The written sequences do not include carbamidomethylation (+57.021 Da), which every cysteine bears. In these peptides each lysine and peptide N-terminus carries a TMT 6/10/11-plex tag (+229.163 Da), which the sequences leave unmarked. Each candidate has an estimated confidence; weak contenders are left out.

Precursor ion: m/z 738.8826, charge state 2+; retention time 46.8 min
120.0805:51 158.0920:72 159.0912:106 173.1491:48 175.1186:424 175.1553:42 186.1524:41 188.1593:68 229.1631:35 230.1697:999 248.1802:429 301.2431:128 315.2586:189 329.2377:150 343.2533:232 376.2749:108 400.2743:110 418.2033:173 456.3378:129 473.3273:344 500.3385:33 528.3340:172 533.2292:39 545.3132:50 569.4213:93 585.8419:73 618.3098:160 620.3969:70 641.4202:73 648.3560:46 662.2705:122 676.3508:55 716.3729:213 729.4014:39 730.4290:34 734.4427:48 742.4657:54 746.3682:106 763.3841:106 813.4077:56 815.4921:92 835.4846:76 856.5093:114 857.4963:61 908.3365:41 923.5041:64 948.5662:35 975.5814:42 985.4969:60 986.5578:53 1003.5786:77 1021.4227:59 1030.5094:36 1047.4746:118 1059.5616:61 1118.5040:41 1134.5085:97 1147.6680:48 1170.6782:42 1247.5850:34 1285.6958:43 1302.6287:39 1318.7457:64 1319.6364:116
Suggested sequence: ILLMDEDQDR (prob. 99%)
Elemental formula: C59[13C]4H106N15[15N]O22S; Calculated monoisotopic mass: 1475.7493 Da; Mass error: +0.9 ppm; Matched intensity: 41%
Ion assignments: 158.0920 y1-NH3, 175.1186 y1, 230.1697 intact tag, 315.2586 a1, 343.2533 b1, 418.2033 y3, 456.3378 b2, 533.2292 y4, 569.4213 b3, 662.2705 y5, 815.4921 b5, 908.3365 y7, 1021.4227 y8, 1059.5616 b7, 1134.5085 y9, 1302.6287 b9

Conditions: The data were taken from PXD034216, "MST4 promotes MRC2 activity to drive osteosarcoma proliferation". Species sampled: Homo sapiens. The sample: strain: SaOS-2; material: osteosarcoma cells; tmt mix: MST4 overexpression and empty vector control, three replicates each. Peptides were generated by digestion with trypsin. Recorded with HCD fragmentation (instrument: Orbitrap Fusion).